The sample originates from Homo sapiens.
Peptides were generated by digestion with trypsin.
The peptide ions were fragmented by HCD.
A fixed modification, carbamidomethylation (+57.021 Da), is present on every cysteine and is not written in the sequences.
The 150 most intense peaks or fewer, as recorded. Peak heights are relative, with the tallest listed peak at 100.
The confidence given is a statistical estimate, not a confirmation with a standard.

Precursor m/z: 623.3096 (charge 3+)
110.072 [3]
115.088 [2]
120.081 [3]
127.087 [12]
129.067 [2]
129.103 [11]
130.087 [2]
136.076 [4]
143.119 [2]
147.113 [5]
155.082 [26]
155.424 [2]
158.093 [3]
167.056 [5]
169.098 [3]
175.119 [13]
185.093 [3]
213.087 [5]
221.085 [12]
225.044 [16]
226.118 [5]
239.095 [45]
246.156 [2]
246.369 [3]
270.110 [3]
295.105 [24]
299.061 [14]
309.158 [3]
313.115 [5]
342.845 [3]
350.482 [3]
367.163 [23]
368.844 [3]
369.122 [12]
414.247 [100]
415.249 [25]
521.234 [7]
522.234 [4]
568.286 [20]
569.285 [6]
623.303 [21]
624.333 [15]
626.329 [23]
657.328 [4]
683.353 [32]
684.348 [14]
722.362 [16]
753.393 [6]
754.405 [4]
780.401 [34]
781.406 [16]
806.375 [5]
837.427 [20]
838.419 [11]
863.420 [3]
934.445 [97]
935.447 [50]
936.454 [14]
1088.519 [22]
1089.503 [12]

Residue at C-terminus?
Arginine (R).

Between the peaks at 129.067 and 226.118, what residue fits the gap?
Gap of 97.051 observed, consistent with residue mass 97.053 for proline (P).

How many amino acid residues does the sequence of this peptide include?
20 residues in total.

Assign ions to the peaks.
y1: 175.119
y2: 246.156
y4: 414.247
y6: 626.329
y7: 683.353
y8: 780.401
y9: 837.427
b2: 129.067
b3: 226.118
b6: 568.286
b8: 722.362
b10: 934.445
b12: 1088.519
y1-17: 158.093
int. GP-28: 127.087
int. GP: 155.082
int. PA: 169.098
int. DP-28: 185.093
int. DP: 213.087
int. DPG: 270.110
int. PGPG: 309.158
int. DPGP: 367.163
y4 iso1: 415.249
b6 iso1: 569.285
y8 iso1: 781.406
b10 iso1: 935.447
b10 iso2: 936.454

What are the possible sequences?
AGPARDPGPDPGPGPDPAAR
ID confidence: very high, 99%
Not ruled out: -

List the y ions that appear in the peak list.
y1, y2, y4, y6, y7, y8 and y9.

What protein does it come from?
E3 ubiquitin-protein ligase TRIM65 (TRIM65, Q6PJ69), residues 75 to 94.

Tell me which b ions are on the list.
b2, b3, b6, b8, b10 and b12.

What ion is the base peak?
The peak at m/z 414.247 comes from y4, that is, the last 4 residues (PAAR), charge 1+.